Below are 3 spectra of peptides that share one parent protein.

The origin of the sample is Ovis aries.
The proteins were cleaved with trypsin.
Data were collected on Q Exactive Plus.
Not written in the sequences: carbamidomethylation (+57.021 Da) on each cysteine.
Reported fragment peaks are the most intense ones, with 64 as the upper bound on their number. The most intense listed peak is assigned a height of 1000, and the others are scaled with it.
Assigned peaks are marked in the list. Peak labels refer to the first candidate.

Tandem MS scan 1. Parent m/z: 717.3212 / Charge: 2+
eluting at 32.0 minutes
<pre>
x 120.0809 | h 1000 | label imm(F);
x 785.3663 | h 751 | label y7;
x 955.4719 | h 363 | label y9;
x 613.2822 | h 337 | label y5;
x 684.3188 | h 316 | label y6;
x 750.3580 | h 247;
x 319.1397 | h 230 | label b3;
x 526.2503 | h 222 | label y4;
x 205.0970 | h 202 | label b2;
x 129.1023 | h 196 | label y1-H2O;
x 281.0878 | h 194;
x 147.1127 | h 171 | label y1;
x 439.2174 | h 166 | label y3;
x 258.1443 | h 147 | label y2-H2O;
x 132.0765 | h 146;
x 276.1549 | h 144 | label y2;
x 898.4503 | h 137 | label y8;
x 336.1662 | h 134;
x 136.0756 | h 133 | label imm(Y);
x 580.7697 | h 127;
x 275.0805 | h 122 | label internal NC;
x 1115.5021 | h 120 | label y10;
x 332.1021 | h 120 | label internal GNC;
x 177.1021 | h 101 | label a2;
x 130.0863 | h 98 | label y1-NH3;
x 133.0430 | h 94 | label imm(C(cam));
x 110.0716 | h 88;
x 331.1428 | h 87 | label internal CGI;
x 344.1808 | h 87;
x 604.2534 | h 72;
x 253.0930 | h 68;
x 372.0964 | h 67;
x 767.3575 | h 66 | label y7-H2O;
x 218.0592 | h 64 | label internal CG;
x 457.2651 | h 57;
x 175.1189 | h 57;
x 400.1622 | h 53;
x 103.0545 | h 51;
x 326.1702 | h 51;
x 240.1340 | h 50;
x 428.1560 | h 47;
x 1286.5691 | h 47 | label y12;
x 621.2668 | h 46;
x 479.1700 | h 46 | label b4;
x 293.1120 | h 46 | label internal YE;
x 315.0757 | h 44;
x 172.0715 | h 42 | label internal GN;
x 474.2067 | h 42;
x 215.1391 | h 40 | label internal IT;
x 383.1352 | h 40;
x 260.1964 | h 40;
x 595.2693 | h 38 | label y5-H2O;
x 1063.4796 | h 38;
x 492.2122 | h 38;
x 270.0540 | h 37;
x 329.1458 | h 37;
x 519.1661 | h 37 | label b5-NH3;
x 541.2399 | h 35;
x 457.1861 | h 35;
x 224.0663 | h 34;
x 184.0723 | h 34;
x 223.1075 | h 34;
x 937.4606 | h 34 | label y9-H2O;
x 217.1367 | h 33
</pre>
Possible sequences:
1) FGNCGITASSYEK, almost certain

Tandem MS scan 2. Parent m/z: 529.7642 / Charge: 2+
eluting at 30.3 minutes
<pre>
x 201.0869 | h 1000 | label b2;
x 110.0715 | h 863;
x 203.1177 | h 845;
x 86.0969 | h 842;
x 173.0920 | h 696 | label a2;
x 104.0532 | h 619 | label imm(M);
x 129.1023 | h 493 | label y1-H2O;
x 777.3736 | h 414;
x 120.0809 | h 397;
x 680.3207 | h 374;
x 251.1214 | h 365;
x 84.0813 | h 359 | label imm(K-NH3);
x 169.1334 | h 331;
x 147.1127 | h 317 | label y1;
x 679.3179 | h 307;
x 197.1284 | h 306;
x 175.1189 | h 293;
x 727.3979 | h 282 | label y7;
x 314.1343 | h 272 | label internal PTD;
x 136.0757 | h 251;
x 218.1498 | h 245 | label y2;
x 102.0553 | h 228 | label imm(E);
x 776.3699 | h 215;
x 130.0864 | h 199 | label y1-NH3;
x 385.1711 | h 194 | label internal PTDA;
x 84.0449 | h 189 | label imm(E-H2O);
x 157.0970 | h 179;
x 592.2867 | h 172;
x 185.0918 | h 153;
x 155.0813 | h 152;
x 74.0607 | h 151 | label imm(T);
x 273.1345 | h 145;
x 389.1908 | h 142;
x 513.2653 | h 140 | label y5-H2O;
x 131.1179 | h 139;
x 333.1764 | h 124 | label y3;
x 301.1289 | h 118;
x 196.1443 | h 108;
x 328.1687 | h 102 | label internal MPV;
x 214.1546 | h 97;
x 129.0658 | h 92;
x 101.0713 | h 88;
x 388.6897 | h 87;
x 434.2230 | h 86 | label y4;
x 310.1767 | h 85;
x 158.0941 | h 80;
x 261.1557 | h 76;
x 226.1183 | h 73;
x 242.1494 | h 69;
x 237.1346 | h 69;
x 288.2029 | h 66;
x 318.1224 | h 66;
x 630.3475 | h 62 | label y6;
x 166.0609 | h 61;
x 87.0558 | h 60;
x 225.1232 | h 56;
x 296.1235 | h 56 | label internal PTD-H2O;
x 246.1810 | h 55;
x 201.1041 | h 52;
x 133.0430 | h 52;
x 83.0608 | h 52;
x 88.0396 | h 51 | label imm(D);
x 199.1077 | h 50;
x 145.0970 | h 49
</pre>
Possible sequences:
1) AEMPVPTDAK, almost certain

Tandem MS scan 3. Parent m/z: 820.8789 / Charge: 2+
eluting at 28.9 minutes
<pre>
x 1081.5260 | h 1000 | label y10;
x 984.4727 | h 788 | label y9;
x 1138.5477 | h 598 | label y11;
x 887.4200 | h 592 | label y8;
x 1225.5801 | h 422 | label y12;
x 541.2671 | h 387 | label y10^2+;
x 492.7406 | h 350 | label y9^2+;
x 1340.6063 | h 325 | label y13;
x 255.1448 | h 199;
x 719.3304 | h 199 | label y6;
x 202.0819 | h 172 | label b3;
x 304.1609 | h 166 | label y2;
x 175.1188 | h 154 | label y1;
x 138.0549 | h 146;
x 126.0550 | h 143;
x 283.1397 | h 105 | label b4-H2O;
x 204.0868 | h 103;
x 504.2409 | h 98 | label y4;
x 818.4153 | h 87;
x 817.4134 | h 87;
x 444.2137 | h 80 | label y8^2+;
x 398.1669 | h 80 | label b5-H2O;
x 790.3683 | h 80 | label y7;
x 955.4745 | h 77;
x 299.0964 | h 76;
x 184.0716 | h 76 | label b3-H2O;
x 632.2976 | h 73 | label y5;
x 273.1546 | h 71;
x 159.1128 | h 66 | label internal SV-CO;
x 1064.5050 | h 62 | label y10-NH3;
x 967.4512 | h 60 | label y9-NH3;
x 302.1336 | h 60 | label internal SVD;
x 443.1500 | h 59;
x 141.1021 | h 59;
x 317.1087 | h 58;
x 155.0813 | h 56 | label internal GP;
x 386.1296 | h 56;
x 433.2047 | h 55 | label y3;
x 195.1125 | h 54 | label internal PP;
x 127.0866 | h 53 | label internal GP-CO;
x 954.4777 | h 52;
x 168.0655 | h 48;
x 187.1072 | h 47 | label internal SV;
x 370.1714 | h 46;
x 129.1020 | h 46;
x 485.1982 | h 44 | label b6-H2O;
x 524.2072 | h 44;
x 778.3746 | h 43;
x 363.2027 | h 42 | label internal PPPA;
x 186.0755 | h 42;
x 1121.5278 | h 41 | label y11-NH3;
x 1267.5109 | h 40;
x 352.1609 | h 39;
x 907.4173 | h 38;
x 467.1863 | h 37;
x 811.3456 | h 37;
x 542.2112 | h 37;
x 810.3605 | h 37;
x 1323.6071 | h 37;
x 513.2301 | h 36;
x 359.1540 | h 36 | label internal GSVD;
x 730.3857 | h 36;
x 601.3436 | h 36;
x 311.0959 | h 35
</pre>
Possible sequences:
1) GGSVDSGPPPASQAEER, almost certain

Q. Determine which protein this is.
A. Uncharacterized protein (LOC101111693, A0AC11DWU9).

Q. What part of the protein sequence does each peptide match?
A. FGNCGITASSYEK (549-561), GGSVDSGPPPASQAEER (677-693), AEMPVPTDAK (751-760).

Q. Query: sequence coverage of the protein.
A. A total of 40 of 790 residues (5%).